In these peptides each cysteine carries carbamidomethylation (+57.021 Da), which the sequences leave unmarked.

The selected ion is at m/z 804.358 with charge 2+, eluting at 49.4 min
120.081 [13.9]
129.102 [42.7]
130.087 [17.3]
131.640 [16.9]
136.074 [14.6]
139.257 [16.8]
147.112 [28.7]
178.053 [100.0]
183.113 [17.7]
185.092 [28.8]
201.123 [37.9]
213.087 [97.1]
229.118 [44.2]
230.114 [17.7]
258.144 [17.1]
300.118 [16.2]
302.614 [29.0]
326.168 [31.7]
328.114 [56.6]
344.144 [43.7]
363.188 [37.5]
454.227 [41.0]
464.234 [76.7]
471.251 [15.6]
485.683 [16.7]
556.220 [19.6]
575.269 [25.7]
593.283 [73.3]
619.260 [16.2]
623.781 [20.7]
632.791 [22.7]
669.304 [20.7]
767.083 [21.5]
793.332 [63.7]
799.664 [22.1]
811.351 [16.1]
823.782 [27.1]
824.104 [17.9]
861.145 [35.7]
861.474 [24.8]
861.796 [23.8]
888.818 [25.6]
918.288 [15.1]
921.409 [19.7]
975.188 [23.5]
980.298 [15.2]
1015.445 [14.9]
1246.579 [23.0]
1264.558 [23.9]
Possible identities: {"IDDPDLQW(diox)ETSEK": "probable"}
Chemical formula: C68H102N16O29
Theoretical neutral mass: 1606.6999 Da
Explained intensity: 63%
Cleavages seen: 9 of 12
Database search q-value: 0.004
Protein's organism: Aspergillus brasiliensis
Order not shown by the fragments: I1-D2, P4-D5, S11-E12
Peak labels: y1-H2O (129.102), y1-NH3 (130.087), y1 (147.112), int(DP-CO) (185.092), a2 (201.123), int(DP) (213.087), b2 (229.118), y2-H2O (258.144), int(PDL) (326.168), int(DDP) (328.114), b3 (344.144), y3 (363.188), int(PDLQ) (454.227), y4 (464.234), b5 (556.220), y5-H2O (575.269), y5 (593.283), y10-H2O++ (623.781), y10++ (632.791), b6 (669.304), y6-H2O (793.332), y6 (811.351), y7-H2O (921.409), b8 (1015.445), y10-H2O (1246.579), y10 (1264.558)

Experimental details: Source organism: Aspergillus brasiliensis CBS 101740. Digested with trypsin. These spectra were measured on Q Exactive HF.